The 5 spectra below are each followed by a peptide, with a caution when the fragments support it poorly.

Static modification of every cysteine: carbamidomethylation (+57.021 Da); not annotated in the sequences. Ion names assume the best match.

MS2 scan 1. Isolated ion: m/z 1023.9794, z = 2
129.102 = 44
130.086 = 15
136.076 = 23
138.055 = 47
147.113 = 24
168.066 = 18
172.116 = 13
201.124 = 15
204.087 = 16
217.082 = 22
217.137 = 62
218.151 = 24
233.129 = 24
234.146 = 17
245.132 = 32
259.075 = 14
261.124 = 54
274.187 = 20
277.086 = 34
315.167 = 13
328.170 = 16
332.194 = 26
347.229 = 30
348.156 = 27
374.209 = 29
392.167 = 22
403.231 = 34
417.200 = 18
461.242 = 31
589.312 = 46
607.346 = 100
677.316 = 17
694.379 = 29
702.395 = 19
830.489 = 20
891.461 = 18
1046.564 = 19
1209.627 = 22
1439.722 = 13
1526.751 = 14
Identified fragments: 147.113 y1, 218.151 y2, 332.194 y3, 403.231 y4, 589.312 y5, 702.395 y6, 830.489 y7, 1046.564 y9, 1209.627 y10, 1439.722 y12, 1526.751 y13, 261.124 b2, 392.167 b3, 129.102 y1-H2O, 130.086 y1-NH3, 201.124 y2-NH3, 315.167 y3-NH3, 328.170 b3-CH4SO, 136.076 imm. Y
Suggested sequence: M[+15.9949]LMESTEYTDKLWANAK 50% / MLM[+15.9949]ESTEYTDKLWANAK 50%
These differ only in where the modification sits.
Protein: 8-amino-7-oxononanoate synthase (TDE_2194, Q73KM3)

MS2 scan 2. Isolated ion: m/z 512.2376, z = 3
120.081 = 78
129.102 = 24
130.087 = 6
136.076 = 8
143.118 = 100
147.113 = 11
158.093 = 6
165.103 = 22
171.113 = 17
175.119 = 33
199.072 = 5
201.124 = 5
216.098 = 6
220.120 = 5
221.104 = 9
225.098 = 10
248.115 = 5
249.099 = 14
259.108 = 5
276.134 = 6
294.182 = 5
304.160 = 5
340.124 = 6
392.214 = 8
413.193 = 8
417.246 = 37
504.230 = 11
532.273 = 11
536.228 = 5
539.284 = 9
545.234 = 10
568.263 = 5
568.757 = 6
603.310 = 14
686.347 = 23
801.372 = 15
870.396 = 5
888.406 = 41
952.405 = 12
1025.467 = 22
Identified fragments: 175.119 y1, 304.160 y2, 417.246 y3, 532.273 y4, 603.310 y5, 952.405 y8, 545.234 y9++, 171.113 b2, 158.093 y1-NH3, 686.347 y6-CH4SO, 801.372 y7-CH4SO, 888.406 y8-CH4SO, 1025.467 y9-CH4SO, 536.228 y9-H2O++, 143.118 a2, 225.098 int HS, 276.134 int FQ, 340.124 int HSD, 413.193 int FQH, 120.081 imm. F
Suggested sequence: AVFQHSDM[+15.9949]ADLER 99%
Mods: oxidation on M8 | Mass error: +1.8 ppm | Backbone bonds with an ion: 8 of 12 | Protein: 8-amino-7-oxononanoate synthase (TDE_2194, Q73KM3) | Residues the ladder does not order: A1-V2, F3-Q4, S6-M8

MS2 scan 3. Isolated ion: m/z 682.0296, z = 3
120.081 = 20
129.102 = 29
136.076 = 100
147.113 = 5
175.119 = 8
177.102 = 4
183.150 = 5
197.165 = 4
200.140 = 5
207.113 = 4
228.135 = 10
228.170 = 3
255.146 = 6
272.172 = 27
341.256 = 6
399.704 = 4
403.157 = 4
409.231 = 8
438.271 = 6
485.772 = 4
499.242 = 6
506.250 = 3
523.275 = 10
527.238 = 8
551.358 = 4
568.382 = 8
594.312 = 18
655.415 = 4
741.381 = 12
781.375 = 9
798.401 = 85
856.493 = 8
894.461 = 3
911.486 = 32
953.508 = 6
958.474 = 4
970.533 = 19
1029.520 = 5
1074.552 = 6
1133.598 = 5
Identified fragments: 175.119 y1, 272.172 y2, 409.231 y3, 523.275 y4, 594.312 y5, 741.381 y6, 798.401 y7, 399.704 y7++, 911.486 y8, 1074.552 y9, 228.170 b2, 341.256 b3, 568.382 b5, 655.415 b6, 856.493 b8, 970.533 b9, 485.772 b9++, 1133.598 b10, 255.146 y2-NH3, 506.250 y4-NH3, 781.375 y7-NH3, 894.461 y8-NH3, 438.271 b4-NH3, 551.358 b5-NH3, 953.508 b9-NH3, 200.140 int IN-CO, 228.135 int IN, 403.157 int SSNN, 120.081 imm. F, 136.076 imm. Y
Suggested sequence: KVINLSSNNYLGFANHPR 99%
Mods: none | Mass error: +1.0 ppm | Backbone bonds with an ion: 14 of 17 | Protein: 8-amino-7-oxononanoate synthase (TDE_2194, Q73KM3) | Residues the ladder does not order: K1-V2, N4-L5, S7-N8

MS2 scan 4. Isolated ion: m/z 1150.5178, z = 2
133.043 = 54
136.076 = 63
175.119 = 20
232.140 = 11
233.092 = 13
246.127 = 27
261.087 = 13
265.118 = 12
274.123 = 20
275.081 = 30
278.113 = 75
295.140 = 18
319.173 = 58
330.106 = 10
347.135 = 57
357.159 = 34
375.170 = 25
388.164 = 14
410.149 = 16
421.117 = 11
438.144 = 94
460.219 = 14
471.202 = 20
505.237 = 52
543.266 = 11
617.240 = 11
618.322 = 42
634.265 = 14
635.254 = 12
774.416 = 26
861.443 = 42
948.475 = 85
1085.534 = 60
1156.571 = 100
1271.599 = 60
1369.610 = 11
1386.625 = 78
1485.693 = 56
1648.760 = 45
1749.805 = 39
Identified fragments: 175.119 y1, 232.140 y2, 319.173 y3, 505.237 y5, 618.322 y6, 774.416 y8, 861.443 y9, 948.475 y10, 1085.534 y11, 543.266 y11++, 1156.571 y12, 1271.599 y13, 1386.625 y14, 1485.693 y15, 1648.760 y16, 1749.805 y17, 278.113 b2, 438.144 b3, 1369.610 y14-NH3, 261.087 b2-NH3, 421.117 b3-NH3, 634.265 b5-H2O, 635.254 b5-NH3, 410.149 a3, 246.127 int CL-CO, 265.118 int TY, 274.123 int CL, 275.081 int NC, 357.159 int CLT-H2O, 375.170 int CLT, 388.164 int NCL, 133.043 imm. C(cam), 136.076 imm. Y
Suggested sequence: YNCLTYVDDAHSSGVLGESGR 99%
Mods: only the fixed ones | Mass error: +1.5 ppm | Backbone bonds with an ion: 17 of 20 | Protein: 8-amino-7-oxononanoate synthase (TDE_2194, Q73KM3) | Residues the ladder does not order: Y1-N2, G14-V15, G17-E18

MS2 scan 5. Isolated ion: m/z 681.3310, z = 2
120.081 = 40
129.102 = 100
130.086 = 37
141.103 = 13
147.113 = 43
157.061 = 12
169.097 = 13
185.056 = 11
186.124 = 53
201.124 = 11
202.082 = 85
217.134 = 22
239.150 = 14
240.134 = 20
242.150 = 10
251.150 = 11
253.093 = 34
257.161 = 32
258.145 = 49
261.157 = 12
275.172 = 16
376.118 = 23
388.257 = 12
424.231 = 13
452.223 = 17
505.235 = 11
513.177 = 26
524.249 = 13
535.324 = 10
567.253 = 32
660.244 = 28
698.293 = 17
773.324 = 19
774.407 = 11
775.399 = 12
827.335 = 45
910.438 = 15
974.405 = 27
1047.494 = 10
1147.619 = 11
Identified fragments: 147.113 y1, 275.172 y2, 388.257 y3, 535.324 y4, 910.438 y7, 1047.494 y8, 524.249 y8++, 202.082 b2, 452.223 b4, 567.253 b5, 698.293 b6, 827.335 b7, 974.405 b8, 129.102 y1-H2O, 130.086 y1-NH3, 257.161 y2-H2O, 258.145 y2-NH3, 185.056 b2-NH3, 424.231 a4, 242.150 int LQ, 251.150 int IH, 253.093 int HD, 376.118 int DME, 513.177 int HDME, 120.081 imm. F
Suggested sequence: SNIHDMEFLQK 99%
Mods: none | Mass error: +2.1 ppm | Backbone bonds with an ion: 9 of 10 | Protein: 8-amino-7-oxononanoate synthase (TDE_2194, Q73KM3) | Residues the ladder does not order: S1-N2

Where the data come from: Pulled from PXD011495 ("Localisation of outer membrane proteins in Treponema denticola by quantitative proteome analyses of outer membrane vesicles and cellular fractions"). Sample: Treponema denticola ATCC 35405. Label-free proteomics of Treponema denticola outer membrane vesicles and cellular fractions to localise outer membrane proteins and lipoproteins. Whole cell samples are compared with other fractions across replicates. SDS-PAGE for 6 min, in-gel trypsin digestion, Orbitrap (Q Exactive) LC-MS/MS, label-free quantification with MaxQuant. The digest was prepared with trypsin. MS2 spectra: HCD, acquired on Q Exactive.